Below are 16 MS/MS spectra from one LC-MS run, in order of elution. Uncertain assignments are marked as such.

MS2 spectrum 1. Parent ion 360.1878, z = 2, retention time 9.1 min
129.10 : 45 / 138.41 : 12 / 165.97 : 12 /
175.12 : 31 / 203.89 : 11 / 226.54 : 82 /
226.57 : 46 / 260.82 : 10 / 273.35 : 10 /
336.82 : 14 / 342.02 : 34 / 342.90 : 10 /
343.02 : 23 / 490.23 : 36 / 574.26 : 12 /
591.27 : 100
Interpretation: KGDSQGK - 0.60 / none of these - 0.40
What each peak is:
y(1)-H2O: 129.10
y(6): 591.27

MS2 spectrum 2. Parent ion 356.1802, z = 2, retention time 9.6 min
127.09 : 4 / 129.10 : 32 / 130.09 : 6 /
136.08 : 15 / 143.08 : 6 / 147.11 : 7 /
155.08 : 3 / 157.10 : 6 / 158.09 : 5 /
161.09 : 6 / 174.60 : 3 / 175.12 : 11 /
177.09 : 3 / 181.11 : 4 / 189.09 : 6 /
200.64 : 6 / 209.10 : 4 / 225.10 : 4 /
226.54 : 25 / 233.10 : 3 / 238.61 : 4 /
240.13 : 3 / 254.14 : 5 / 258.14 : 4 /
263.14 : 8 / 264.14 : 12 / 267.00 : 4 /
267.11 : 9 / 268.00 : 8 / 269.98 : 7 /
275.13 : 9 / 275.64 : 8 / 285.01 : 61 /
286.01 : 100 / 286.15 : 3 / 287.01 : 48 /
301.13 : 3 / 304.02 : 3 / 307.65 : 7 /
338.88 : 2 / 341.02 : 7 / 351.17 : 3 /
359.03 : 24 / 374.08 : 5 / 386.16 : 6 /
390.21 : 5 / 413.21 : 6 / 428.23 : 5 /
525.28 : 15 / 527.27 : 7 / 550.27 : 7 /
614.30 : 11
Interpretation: no reliable match

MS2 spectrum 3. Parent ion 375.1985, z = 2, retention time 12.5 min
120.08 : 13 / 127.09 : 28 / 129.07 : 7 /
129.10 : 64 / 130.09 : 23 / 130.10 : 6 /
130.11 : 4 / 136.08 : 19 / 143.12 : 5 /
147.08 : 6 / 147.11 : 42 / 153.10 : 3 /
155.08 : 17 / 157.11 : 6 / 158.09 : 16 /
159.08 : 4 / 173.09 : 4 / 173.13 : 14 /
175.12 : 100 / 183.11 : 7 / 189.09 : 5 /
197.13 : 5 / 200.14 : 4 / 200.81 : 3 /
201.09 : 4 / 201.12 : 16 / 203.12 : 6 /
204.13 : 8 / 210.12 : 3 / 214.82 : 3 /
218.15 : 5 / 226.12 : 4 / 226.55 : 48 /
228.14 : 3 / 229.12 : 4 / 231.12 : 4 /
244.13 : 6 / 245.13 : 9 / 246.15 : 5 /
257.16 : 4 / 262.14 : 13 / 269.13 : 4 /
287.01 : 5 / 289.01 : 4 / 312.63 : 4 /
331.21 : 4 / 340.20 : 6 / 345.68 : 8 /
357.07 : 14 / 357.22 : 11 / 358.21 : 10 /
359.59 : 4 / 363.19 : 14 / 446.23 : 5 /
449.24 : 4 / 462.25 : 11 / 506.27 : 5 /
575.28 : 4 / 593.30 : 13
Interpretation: not identified

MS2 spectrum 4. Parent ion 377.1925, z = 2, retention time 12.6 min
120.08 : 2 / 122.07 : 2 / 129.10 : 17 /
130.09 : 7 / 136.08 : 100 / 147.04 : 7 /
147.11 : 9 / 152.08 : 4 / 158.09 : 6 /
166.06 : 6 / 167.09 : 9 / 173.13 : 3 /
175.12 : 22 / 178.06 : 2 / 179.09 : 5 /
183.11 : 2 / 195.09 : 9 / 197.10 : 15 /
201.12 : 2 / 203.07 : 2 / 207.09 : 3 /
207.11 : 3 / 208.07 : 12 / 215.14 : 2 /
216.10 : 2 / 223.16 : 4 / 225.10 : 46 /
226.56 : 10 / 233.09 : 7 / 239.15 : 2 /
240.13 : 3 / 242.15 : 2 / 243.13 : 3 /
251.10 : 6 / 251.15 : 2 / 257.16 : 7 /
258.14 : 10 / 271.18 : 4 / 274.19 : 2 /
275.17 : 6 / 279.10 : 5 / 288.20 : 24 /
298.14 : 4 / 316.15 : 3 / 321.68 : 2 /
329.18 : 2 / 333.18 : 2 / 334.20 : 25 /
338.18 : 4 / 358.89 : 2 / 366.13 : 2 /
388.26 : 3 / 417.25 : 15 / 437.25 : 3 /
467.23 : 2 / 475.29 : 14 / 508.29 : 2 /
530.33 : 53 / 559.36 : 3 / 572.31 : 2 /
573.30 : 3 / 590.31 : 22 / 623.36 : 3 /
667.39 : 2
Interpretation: unknown

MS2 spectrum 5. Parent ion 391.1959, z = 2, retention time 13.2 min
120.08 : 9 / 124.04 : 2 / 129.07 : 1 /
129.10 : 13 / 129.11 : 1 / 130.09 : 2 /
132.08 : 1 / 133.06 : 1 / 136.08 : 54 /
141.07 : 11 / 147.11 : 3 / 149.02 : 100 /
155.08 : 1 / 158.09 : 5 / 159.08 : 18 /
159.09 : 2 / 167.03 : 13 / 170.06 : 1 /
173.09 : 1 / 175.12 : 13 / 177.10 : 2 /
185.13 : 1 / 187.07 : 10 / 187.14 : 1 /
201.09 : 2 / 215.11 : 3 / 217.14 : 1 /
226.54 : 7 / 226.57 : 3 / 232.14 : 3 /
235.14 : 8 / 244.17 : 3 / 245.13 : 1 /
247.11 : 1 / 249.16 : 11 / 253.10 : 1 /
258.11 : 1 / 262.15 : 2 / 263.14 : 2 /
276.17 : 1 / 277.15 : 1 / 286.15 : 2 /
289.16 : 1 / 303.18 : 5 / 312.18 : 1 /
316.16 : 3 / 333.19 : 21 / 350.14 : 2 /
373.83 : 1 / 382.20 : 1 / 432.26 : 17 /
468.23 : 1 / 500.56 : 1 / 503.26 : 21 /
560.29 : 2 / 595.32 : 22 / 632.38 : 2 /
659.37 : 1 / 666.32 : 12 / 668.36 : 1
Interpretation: GEYVTGR - 0.70 / none of these - 0.30
What each peak is:
imm R: 129.11
imm Y: 136.08
y(1)-NH3: 158.09
a(2): 159.08
y(1): 175.12
b(2): 187.07
y(2)-NH3: 215.11
y(2): 232.14
y(5)-H2O 2+: 289.16
y(3)-NH3: 316.16
y(3): 333.19
b(3): 350.14
y(4): 432.26
y(5): 595.32

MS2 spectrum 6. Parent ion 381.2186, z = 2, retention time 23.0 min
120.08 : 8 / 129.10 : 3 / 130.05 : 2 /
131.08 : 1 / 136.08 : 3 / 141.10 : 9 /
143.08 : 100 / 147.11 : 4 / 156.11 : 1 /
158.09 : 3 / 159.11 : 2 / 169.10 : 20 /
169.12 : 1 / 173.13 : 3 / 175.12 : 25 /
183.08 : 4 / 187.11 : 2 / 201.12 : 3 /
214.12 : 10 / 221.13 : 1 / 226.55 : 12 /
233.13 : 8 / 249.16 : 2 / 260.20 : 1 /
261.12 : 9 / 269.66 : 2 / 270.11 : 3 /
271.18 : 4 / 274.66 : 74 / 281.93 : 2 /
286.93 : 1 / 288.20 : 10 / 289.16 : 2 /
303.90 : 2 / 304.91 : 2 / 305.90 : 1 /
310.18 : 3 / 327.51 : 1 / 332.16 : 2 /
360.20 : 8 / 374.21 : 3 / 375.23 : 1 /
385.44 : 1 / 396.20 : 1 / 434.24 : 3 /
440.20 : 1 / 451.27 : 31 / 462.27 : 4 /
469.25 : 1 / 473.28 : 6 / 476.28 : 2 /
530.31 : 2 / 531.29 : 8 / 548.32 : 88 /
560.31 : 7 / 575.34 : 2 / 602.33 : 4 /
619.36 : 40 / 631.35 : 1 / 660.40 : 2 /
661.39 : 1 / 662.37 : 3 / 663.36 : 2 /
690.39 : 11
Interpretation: AAAPYLR - 0.95
Protein: NAD-binding protein (FOMPIDRAFT_1024125, S8E8I2)
Order not fixed by the main ion series: none
What each peak is:
imm Y: 136.08
internal AP-CO: 141.10
b(2): 143.08
y(1)-NH3: 158.09
internal AP: 169.10
y(1): 175.12
b(3): 214.12
internal PY-CO: 233.13
internal PY: 261.12
y(2)-NH3: 271.18
y(4) 2+: 274.66
y(2): 288.20
y(5) 2+: 310.18
internal APY: 332.16
internal PYL: 374.21
y(3)-NH3: 434.24
y(3): 451.27
y(4)-H2O: 530.31
y(4)-NH3: 531.29
y(4): 548.32
y(5)-NH3: 602.33
y(5): 619.36
y(6): 690.39

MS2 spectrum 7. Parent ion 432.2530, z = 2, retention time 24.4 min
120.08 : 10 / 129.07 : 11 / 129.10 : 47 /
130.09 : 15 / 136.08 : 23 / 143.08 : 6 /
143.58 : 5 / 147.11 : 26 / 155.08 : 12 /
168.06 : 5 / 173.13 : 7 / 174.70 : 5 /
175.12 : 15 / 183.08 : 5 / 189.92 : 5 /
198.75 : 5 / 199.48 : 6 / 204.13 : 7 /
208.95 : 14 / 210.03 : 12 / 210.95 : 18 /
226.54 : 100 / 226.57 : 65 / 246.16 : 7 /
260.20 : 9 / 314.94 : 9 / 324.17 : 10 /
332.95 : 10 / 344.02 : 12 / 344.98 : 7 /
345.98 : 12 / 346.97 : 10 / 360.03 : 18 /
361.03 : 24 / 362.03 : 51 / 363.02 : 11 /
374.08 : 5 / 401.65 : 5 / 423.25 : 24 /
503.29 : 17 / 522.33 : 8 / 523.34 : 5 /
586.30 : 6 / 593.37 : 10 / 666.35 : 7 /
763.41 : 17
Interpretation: QAAAVYLK - 0.75 / none of these - 0.25
What each peak is:
y(1)-H2O: 129.10
y(1)-NH3: 130.09
imm Y: 136.08
y(1): 147.11
b(2)-NH3: 183.08
y(2): 260.20
b(4)-H2O: 324.17
precursor-H2O 2+: 423.25
y(4): 522.33
b(6)-H2O: 586.30
y(5): 593.37

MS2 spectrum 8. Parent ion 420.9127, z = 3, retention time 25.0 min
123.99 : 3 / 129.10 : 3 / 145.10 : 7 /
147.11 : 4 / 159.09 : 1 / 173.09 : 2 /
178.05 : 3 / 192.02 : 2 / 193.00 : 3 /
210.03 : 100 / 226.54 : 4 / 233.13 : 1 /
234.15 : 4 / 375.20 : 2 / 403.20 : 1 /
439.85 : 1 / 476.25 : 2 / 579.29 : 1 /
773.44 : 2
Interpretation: no peptide assigned

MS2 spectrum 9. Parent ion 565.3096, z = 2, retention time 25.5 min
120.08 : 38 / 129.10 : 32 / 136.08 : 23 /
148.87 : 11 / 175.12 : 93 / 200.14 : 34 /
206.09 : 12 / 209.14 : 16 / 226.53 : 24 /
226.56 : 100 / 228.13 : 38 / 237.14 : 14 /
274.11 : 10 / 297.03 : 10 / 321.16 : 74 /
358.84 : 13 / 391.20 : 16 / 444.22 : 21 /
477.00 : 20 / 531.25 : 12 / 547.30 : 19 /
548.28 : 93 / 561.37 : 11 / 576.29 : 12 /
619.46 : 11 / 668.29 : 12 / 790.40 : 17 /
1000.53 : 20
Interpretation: unidentified

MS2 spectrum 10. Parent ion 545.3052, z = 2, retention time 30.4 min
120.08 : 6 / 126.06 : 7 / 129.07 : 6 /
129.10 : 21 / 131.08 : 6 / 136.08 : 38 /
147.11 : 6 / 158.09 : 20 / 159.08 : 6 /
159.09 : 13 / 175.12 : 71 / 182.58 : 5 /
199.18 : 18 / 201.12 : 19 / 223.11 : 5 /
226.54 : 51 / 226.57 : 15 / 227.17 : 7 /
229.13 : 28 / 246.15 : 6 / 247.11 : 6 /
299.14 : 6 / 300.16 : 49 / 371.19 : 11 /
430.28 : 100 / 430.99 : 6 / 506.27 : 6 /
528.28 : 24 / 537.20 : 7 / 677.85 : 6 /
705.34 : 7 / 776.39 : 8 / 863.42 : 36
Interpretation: none found

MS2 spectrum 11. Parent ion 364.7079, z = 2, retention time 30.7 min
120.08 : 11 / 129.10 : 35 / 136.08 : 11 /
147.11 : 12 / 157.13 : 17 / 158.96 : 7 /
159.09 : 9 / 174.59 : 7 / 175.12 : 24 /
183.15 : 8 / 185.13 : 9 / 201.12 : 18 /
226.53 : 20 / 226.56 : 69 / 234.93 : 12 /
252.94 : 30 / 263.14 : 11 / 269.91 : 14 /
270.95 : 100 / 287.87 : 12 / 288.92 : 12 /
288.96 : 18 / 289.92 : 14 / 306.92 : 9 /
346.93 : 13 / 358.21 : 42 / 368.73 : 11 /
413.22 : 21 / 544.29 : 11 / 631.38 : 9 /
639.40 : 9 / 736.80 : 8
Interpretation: unidentified

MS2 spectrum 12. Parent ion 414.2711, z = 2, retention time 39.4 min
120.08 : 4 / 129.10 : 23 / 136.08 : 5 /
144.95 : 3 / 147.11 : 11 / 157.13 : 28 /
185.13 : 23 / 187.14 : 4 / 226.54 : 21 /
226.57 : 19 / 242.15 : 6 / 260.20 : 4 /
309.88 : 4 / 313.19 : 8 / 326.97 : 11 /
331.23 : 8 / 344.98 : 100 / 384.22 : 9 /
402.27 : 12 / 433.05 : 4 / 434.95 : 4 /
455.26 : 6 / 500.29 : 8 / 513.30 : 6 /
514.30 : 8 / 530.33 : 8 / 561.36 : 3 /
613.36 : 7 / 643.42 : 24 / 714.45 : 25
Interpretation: IALQAALK - 0.99
Order not fixed by the main ion series: none
What each peak is:
y(1)-H2O: 129.10
y(1): 147.11
a(2): 157.13
b(2): 185.13
y(2): 260.20
internal ALQ: 313.19
y(3): 331.23
internal ALQA: 384.22
y(4): 402.27
y(5)-NH3: 513.30
y(5): 530.33
y(6): 643.42
y(7): 714.45

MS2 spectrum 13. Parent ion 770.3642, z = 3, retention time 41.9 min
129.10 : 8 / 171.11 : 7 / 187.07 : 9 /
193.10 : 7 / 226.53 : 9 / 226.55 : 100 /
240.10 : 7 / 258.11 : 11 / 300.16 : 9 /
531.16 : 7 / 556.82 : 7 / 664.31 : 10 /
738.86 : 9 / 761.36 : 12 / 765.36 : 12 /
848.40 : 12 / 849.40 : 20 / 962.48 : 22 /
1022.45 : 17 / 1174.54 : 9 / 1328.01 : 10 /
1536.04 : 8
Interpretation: DALAGKEETMAGIEQTDDMKR - 0.90
Protein: Cyclase (FOMPIDRAFT_1051572, S8FIZ1)
Order not fixed by the main ion series: D1-A2, A4-G12, E14-Q15, D17-R21
What each peak is:
b(2): 187.07
b(3): 300.16
y(5): 664.31
y(6): 765.36
y(8): 1022.45
b(12): 1174.54

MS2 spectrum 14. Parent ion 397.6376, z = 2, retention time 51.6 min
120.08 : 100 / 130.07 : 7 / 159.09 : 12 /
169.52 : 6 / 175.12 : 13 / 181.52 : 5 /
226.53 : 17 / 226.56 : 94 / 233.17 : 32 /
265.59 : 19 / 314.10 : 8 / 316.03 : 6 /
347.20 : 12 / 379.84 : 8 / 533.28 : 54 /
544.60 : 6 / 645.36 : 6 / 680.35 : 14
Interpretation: none found

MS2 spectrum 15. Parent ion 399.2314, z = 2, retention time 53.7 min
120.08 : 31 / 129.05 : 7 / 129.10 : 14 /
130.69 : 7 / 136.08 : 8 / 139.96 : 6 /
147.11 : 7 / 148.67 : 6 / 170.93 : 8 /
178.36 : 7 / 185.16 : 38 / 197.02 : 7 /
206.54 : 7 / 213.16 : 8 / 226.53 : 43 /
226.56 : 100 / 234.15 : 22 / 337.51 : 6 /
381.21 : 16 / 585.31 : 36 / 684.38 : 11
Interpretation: LVGFFSK - 0.85 / none of these - 0.15
Protein: Dienelactone hydrolase domain-containing protein (FOMPIDRAFT_1113931, S8EH26)
Order not fixed by the main ion series: G3-F4
What each peak is:
imm F: 120.08
y(1)-H2O: 129.10
y(1): 147.11
a(2): 185.16
b(2): 213.16
y(2): 234.15
y(3): 381.21
y(5): 585.31
y(6): 684.38

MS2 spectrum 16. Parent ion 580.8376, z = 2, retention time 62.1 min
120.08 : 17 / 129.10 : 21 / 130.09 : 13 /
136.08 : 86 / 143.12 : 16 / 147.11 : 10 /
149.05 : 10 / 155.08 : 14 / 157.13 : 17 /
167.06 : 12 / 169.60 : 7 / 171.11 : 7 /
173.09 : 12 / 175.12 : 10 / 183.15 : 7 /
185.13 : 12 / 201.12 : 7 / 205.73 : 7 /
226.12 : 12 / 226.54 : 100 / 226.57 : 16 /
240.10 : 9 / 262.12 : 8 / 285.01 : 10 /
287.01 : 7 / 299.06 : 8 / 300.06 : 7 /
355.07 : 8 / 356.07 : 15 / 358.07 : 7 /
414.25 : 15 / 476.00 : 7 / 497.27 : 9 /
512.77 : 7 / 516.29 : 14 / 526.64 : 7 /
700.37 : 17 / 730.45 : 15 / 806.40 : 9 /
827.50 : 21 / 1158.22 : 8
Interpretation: GLYPTALNLAK - 0.80 / none of these - 0.20
What each peak is:
y(1)-H2O: 129.10
y(1)-NH3: 130.09
imm Y: 136.08
a(2): 143.12
y(1): 147.11
b(2): 171.11
y(2)-NH3: 201.12
y(8) 2+: 414.25
internal PTALN: 497.27
y(7): 730.45
y(8): 827.50

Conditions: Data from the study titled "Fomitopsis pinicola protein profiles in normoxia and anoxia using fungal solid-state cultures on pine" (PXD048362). organism=Fomitopsis pinicola. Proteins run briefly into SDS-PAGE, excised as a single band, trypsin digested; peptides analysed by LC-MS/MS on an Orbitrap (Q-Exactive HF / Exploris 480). Cleavage enzyme: trypsin. Run on Orbitrap Exploris 480.